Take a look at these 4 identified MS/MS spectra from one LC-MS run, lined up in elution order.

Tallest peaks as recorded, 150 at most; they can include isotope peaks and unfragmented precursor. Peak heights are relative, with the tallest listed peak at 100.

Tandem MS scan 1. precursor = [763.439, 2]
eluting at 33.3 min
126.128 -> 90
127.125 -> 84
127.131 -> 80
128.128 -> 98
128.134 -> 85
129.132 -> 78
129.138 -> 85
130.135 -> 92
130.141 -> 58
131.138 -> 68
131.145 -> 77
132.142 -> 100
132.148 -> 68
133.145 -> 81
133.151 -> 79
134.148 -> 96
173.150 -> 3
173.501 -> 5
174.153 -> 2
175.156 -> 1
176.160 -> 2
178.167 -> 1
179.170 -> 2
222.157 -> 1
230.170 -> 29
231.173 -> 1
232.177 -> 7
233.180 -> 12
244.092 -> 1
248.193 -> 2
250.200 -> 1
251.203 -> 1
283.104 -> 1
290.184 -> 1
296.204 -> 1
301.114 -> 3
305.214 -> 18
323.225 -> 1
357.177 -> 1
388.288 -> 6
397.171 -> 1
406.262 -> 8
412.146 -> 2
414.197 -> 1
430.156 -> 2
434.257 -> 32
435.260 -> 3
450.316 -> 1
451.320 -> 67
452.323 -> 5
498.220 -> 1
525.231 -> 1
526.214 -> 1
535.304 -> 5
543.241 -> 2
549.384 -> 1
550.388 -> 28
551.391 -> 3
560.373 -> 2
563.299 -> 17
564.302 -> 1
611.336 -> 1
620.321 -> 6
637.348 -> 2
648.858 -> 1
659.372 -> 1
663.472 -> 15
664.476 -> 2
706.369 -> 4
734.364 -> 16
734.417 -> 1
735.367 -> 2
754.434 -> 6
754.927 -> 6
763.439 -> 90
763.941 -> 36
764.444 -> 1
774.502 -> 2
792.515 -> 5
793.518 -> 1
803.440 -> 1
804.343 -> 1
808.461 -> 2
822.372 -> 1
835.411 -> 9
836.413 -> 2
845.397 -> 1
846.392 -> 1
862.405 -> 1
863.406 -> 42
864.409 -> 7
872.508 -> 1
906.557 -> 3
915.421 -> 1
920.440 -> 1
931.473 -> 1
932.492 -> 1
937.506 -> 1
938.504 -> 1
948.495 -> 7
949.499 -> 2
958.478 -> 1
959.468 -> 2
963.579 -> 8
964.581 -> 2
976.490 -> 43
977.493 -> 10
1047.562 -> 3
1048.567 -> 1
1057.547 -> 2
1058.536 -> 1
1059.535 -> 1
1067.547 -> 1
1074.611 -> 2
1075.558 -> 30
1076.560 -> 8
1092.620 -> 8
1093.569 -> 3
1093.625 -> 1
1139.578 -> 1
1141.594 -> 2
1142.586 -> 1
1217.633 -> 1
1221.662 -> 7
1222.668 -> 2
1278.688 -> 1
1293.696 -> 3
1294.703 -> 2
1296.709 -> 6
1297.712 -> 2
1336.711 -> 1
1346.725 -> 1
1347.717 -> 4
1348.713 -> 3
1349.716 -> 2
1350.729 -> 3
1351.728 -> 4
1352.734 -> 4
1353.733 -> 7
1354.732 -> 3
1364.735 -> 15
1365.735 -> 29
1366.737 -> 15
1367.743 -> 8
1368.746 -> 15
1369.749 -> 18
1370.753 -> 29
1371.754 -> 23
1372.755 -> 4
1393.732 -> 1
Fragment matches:
451.320 → y1
550.388 → y2
663.472 → y3
792.515 → y4
906.557 → y5
963.579 → y6
1092.620 → y7
434.257 → b1
563.299 → b2
620.321 → b3
734.364 → b4
863.406 → b5
976.490 → b6
1075.558 → b7
774.502 → y4-H2O
1074.611 → y7-H2O
845.397 → b5-H2O
958.478 → b6-H2O
959.468 → b6-NH3
1057.547 → b7-H2O
1058.536 → b7-NH3
406.262 → a1
535.304 → a2
706.369 → a4
835.411 → a5
948.495 → a6
1047.562 → a7
754.434 → precursor-H2O²⁺
754.927 → precursor-NH3²⁺
763.439 → precursor²⁺
244.092 → int(NE)
283.104 → int(EGN-H2O)
301.114 → int(EGN)
357.177 → int(NEL)
414.197 → int(GNEL)
430.156 → int(EGNE)
305.214 → intact tag
126.128 → tag reporter
127.125 → tag reporter
127.131 → tag reporter
128.128 → tag reporter
128.134 → tag reporter
129.132 → tag reporter
129.138 → tag reporter
130.135 → tag reporter
130.141 → tag reporter
131.138 → tag reporter
131.145 → tag reporter
132.142 → tag reporter
132.148 → tag reporter
133.145 → tag reporter
133.151 → tag reporter
134.148 → tag reporter
435.260 → b1 isotope
452.323 → y1 isotope
551.391 → y2 isotope
564.302 → b2 isotope
664.476 → y3 isotope
735.367 → b4 isotope
763.941 → precursor²⁺ isotope
764.444 → precursor²⁺ 2nd isotope
793.518 → y4 isotope
836.413 → a5 isotope
864.409 → b5 isotope
949.499 → a6 isotope
964.581 → y6 isotope
977.493 → b6 isotope
1048.567 → a7 isotope
1059.535 → b7-NH3 isotope
1076.560 → b7 isotope
1093.625 → y7 isotope
ID: [TMTpro]-EEGNELVK[TMTpro]
Confidence in the match: 99%
Close rivals: nothing close
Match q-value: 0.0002 | From protein: Mitochondrial import receptor subunit TOM34 (Tomm34, Q3KRD5) | Observed mass: 1524.863 Da | Residues the ladder does not order: none

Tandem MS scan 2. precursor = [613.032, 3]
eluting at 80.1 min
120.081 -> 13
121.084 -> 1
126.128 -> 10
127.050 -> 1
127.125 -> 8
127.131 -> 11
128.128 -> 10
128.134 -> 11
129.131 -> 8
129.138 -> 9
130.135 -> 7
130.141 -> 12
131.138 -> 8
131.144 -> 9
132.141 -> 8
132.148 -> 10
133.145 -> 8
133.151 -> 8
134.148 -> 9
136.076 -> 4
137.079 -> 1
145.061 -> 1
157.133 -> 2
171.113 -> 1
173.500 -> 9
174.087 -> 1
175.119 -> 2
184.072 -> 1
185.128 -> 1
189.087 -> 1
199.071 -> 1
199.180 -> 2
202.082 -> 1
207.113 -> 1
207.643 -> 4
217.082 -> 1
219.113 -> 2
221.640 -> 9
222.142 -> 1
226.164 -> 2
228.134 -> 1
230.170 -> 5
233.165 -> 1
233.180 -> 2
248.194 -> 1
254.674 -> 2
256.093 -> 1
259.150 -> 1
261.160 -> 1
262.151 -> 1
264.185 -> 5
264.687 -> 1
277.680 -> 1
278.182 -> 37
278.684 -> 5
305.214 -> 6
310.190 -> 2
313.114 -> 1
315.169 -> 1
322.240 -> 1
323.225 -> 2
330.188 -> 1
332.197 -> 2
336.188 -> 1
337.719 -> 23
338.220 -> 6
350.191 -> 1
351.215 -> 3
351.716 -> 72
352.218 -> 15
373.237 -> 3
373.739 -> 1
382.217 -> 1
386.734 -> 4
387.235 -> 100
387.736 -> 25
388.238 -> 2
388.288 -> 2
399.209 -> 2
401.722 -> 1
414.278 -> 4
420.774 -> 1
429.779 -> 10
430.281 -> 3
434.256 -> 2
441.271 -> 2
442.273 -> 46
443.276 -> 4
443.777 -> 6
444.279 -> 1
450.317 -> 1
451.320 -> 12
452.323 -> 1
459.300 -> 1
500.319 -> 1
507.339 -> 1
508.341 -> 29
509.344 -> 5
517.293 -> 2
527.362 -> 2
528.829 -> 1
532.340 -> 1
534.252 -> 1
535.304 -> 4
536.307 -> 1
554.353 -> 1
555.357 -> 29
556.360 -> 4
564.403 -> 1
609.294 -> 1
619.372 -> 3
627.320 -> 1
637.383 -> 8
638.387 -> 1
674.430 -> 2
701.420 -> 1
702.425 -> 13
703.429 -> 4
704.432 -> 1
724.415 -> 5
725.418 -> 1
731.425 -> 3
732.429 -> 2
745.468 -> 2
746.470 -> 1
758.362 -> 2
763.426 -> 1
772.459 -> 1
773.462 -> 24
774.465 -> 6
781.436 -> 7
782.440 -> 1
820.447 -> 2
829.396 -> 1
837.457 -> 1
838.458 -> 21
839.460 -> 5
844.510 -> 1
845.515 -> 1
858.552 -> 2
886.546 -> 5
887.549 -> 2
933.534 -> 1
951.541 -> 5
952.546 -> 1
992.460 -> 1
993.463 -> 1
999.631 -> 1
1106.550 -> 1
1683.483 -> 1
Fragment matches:
451.320 → y1
226.164 → y1²⁺
508.341 → y2
254.674 → y2²⁺
637.383 → y3
724.415 → y4
781.436 → y5
838.458 → y6
951.541 → y7
442.273 → b1
221.640 → b1²⁺
555.357 → b2
278.182 → b2²⁺
702.425 → b3
351.716 → b3²⁺
773.462 → b4
387.235 → b4²⁺
886.546 → b5
443.777 → b5²⁺
999.631 → b6
500.319 → b6²⁺
528.829 → b7²⁺
619.372 → y3-H2O
310.190 → y3-H2O²⁺
763.426 → y5-H2O
382.217 → y5-H2O²⁺
820.447 → y6-H2O
933.534 → y7-H2O
414.278 → a1
527.362 → a2
674.430 → a3
745.468 → a4
858.552 → a5
127.050 → int(GS-H2O)
145.061 → int(GS)
157.133 → int(AI-CO)
171.113 → int(LG)
184.072 → int(GGS-H2O)
185.128 → int(AI)
189.087 → int(SE-CO)
199.071 → int(SE-H2O)
202.082 → int(GGS)
217.082 → int(SE)
219.113 → int(FA)
228.134 → int(LGG)
233.165 → int(LF-CO)
261.160 → int(LF)
315.169 → int(LGGS)
332.197 → int(LFA)
120.081 → imm(F)
305.214 → intact tag
126.128 → tag reporter
127.125 → tag reporter
127.131 → tag reporter
128.128 → tag reporter
128.134 → tag reporter
129.131 → tag reporter
129.138 → tag reporter
130.135 → tag reporter
130.141 → tag reporter
131.138 → tag reporter
131.144 → tag reporter
132.141 → tag reporter
132.148 → tag reporter
133.145 → tag reporter
133.151 → tag reporter
134.148 → tag reporter
121.084 → imm(F) isotope
222.142 → b1²⁺ isotope
278.684 → b2²⁺ isotope
352.218 → b3²⁺ isotope
387.736 → b4²⁺ isotope
388.238 → b4²⁺ 2nd isotope
443.276 → b1 isotope
444.279 → b5²⁺ isotope
452.323 → y1 isotope
509.344 → y2 isotope
556.360 → b2 isotope
638.387 → y3 isotope
703.429 → b3 isotope
704.432 → b3 2nd isotope
725.418 → y4 isotope
746.470 → a4 isotope
774.465 → b4 isotope
782.440 → y5 isotope
839.460 → y6 isotope
887.549 → b5 isotope
952.546 → y7 isotope
ID: [TMTpro]-HLFAILGGSEGK[TMTpro]
Confidence in the match: 99%
Close rivals: nothing close
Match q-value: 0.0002 | Observed mass: 1836.074 Da | Residues the ladder does not order: none

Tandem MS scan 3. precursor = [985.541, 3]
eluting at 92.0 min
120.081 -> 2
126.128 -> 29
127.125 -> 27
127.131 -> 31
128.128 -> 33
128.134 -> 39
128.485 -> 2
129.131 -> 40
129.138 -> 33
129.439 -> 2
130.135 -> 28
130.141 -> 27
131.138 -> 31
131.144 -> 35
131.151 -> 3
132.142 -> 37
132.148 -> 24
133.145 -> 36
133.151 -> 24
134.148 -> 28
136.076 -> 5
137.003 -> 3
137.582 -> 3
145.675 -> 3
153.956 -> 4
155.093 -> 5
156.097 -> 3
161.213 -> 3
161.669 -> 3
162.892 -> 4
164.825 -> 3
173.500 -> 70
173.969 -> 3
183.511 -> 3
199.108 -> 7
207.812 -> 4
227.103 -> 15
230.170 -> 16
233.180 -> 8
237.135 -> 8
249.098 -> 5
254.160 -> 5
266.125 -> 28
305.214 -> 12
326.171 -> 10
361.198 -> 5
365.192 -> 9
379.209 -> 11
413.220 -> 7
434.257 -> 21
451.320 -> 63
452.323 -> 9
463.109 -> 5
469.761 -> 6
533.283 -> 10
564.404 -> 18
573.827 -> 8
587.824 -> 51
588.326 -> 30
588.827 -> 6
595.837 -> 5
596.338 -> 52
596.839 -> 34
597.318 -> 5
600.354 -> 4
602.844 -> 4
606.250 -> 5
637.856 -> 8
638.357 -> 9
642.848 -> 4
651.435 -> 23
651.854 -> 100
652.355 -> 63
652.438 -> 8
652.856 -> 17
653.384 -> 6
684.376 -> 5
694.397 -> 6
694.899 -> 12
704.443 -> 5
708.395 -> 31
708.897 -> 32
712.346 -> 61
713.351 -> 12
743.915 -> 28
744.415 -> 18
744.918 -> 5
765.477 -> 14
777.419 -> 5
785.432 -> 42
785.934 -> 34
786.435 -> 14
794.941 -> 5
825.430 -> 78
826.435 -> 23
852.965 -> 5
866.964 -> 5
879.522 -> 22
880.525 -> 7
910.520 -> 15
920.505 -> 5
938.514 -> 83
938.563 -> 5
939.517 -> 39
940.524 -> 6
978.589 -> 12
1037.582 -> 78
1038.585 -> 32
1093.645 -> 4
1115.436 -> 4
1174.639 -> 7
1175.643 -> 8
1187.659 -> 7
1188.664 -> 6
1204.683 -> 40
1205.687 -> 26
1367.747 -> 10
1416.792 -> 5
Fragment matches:
451.320 → y1
564.404 → y2
651.435 → y3
765.477 → y4
879.522 → y5
978.589 → y6
1204.683 → y8
602.844 → y8²⁺
1367.747 → y9
684.376 → y9²⁺
434.257 → b1
597.318 → b2
712.346 → b3
825.430 → b4
938.514 → b5
1037.582 → b6
1174.639 → b7
587.824 → b7²⁺
651.854 → b8²⁺
708.395 → b9²⁺
743.915 → b10²⁺
1187.659 → y8-NH3
920.505 → b5-H2O
642.848 → b8-H2O²⁺
785.432 → b11-H2O²⁺
866.964 → b12-H2O²⁺
910.520 → a5
199.108 → int(PE-CO)
227.103 → int(PE)
237.135 → int(VH)
266.125 → int(HQ)
326.171 → int(PEV)
365.192 → int(VHQ)
379.209 → int(HQL)
136.076 → imm(Y)
305.214 → intact tag
126.128 → tag reporter
127.125 → tag reporter
127.131 → tag reporter
128.128 → tag reporter
128.134 → tag reporter
129.131 → tag reporter
129.138 → tag reporter
130.135 → tag reporter
130.141 → tag reporter
131.138 → tag reporter
131.144 → tag reporter
131.151 → tag reporter
132.142 → tag reporter
132.148 → tag reporter
133.145 → tag reporter
133.151 → tag reporter
134.148 → tag reporter
452.323 → y1 isotope
588.326 → b7²⁺ isotope
588.827 → b7²⁺ 2nd isotope
652.355 → b8²⁺ isotope
652.438 → y3 isotope
652.856 → b8²⁺ 2nd isotope
708.897 → b9²⁺ isotope
713.351 → b3 isotope
744.415 → b10²⁺ isotope
744.918 → b10²⁺ 2nd isotope
785.934 → b11-H2O²⁺ isotope
786.435 → b11-H2O²⁺ 2nd isotope
826.435 → b4 isotope
880.525 → y5 isotope
939.517 → b5 isotope
940.524 → b5 2nd isotope
1038.585 → b6 isotope
1175.643 → b7 isotope
1188.664 → y8-NH3 isotope
1205.687 → y8 isotope
ID: [TMTpro]-EYDLIVHQLATYPEVNNSIK[TMTpro]
Confidence in the match: 99%
Close rivals: nothing close
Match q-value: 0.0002 | Observed mass: 2953.601 Da | Residues the ladder does not order: P13-E14

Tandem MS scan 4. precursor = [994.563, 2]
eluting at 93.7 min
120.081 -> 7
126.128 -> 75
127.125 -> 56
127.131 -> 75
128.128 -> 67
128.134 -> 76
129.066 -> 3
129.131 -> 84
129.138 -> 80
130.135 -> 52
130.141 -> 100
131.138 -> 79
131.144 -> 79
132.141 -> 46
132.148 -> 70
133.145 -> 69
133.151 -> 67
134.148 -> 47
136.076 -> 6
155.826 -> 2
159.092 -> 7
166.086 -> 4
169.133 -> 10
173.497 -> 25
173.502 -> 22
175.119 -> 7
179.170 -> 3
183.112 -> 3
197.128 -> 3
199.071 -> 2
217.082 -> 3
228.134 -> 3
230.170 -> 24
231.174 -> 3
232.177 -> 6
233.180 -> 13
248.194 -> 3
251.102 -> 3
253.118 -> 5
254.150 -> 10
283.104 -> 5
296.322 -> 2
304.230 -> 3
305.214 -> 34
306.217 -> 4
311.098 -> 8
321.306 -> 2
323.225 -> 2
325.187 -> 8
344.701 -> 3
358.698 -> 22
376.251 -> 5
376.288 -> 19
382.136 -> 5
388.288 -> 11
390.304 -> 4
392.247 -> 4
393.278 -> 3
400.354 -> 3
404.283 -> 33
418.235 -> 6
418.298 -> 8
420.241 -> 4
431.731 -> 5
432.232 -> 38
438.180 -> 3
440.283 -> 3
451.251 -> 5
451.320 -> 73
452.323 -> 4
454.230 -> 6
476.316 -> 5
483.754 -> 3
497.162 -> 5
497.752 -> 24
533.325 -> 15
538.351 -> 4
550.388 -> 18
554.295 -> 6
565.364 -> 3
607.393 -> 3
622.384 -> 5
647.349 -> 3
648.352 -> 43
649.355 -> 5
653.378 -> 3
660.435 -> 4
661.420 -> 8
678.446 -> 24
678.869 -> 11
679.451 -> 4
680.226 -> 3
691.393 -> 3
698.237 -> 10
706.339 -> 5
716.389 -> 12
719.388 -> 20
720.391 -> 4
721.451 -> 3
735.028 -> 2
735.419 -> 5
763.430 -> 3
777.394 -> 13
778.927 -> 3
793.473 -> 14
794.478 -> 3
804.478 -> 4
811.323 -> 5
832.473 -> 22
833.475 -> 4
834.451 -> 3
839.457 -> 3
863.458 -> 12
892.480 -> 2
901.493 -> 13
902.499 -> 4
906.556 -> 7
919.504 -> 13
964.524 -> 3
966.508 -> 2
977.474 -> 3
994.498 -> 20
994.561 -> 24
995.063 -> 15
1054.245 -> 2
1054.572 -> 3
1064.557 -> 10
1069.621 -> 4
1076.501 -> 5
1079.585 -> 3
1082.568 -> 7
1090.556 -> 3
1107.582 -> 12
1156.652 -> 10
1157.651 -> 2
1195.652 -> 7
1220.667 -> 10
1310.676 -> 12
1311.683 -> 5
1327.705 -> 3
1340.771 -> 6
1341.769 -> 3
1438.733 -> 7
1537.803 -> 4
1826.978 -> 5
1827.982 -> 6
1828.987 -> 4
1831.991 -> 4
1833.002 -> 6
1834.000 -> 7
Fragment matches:
451.320 → y1
550.388 → y2
678.446 → y3
793.473 → y4
906.556 → y5
1069.621 → y6
1156.652 → y7
1340.771 → y9
404.283 → b1
533.325 → b2
648.352 → b3
719.388 → b4
832.473 → b5
919.504 → b6
1082.568 → b7
1195.652 → b8
1310.676 → b9
1438.733 → b10
1537.803 → b11
660.435 → y3-H2O
661.420 → y3-NH3
901.493 → b6-H2O
1064.557 → b7-H2O
376.288 → a1
691.393 → a4
804.478 → a5
1054.572 → a7
994.561 → precursor²⁺
228.134 → int(QV)
251.102 → int(SY)
136.076 → imm(Y)
305.214 → intact tag
126.128 → tag reporter
127.125 → tag reporter
127.131 → tag reporter
128.128 → tag reporter
128.134 → tag reporter
129.131 → tag reporter
129.138 → tag reporter
130.135 → tag reporter
130.141 → tag reporter
131.138 → tag reporter
131.144 → tag reporter
132.141 → tag reporter
132.148 → tag reporter
133.145 → tag reporter
133.151 → tag reporter
134.148 → tag reporter
306.217 → intact tag isotope
452.323 → y1 isotope
649.355 → b3 isotope
679.451 → y3 isotope
720.391 → b4 isotope
794.478 → y4 isotope
833.475 → b5 isotope
902.499 → b6-H2O isotope
995.063 → precursor²⁺ isotope
1157.651 → y7 isotope
1311.683 → b9 isotope
1341.769 → y9 isotope
ID: [TMTpro]-VEDALSYLDQVK[TMTpro]
Confidence in the match: 99%
Close rivals: nothing close
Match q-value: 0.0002 | Observed mass: 1987.111 Da | Residues the ladder does not order: none

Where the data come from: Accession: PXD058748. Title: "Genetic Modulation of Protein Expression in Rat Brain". The sample was sourced from Rattus norvegicus. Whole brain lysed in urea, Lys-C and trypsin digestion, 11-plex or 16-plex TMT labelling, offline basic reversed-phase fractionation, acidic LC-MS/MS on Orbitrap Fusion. The enzyme used for digestion was trypsin. The spectra come from Orbitrap Fusion, and fragmentation was by HCD.